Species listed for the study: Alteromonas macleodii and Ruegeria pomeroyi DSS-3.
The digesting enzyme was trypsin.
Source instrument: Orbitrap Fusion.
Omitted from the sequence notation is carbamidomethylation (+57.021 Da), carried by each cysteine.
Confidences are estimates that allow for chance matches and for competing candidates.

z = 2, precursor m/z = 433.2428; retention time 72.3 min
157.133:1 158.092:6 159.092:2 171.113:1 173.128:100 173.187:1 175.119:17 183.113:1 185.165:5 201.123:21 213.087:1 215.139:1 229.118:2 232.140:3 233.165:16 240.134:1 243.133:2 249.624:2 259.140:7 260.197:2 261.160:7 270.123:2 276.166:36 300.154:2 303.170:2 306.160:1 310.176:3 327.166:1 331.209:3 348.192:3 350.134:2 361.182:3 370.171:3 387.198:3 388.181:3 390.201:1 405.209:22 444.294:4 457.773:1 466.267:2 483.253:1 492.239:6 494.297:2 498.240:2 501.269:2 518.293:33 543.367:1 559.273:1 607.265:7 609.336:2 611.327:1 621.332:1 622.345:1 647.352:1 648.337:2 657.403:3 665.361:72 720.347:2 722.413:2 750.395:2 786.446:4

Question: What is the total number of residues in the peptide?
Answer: Peptide length = 7 residues.

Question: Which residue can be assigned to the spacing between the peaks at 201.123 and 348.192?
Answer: Gap: 147.069 | Match: phenylalanine (F) | Residue mass: 147.068

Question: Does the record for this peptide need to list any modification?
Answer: No, there is none to report.

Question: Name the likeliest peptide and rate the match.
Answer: SLFLETR (prob. 99%)

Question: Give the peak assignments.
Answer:
- y1+, 175.119
- y2+, 276.166
- y3+, 405.209
- y4+, 518.293
- y5+, 665.361
- b2+, 201.123
- b3+, 348.192
- y1-NH3+, 158.092
- y2-NH3+, 259.140
- y3-H2O+, 387.198
- y3-NH3+, 388.181
- y4-NH3+, 501.269
- y5-H2O+, 647.352
- y5-NH3+, 648.337
- b2-H2O+, 183.113
- a2+, 173.128
- internal LE-CO, 215.139
- internal LF-CO, 233.165
- internal LE, 243.133
- internal LF, 261.160
- internal FLE, 390.201